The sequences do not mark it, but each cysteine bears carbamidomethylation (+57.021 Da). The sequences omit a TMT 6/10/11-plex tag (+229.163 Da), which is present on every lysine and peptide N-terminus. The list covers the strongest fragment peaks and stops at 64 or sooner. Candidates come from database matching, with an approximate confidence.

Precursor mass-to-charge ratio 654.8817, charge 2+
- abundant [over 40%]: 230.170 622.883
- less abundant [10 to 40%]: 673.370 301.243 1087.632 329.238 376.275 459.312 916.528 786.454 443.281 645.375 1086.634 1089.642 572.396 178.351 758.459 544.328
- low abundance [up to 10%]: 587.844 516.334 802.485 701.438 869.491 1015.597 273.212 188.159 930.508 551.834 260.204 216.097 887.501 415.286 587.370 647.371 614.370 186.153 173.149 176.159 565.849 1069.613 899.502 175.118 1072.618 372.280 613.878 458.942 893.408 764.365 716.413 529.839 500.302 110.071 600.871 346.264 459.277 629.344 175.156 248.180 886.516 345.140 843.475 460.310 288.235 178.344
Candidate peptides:
1) VNTELM[Oxidation]K 99%
PTMs: oxidation on M6
Formula: C51[13C]8H103N11[15N]2O17S
Monoisotopic mass: 1307.7525 Da
Error: -2.8 ppm
Bonds covered: 6 of 6
Peak annotations:
- whole tag, 230.170
- a1, 301.243
- b1, 329.238
- int(NTE), 345.140
- y1, 376.275
- a2, 415.286
- b2, 443.281
- y2-CH4SO, 459.312
- a3, 516.334
- b3, 544.328
- y3-CH4SO, 572.396
- p-CH4SO(2+), 622.883
- a4, 645.375
- b4, 673.370
- y4-CH4SO, 701.438
- a5, 758.459
- b5, 786.454
- y5-CH4SO, 802.485
- b6-CH4SO, 869.491
- y6-CH4SO, 916.528

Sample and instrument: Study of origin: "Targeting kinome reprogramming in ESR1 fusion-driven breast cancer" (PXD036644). The study's record names Homo sapiens and Mus musculus. The sample: material: patient-derived xenograft tumor; clinical group: ER-positive breast cancer; fraction: 05. The digest was prepared with trypsin. Acquisition: HCD on LTQ Orbitrap.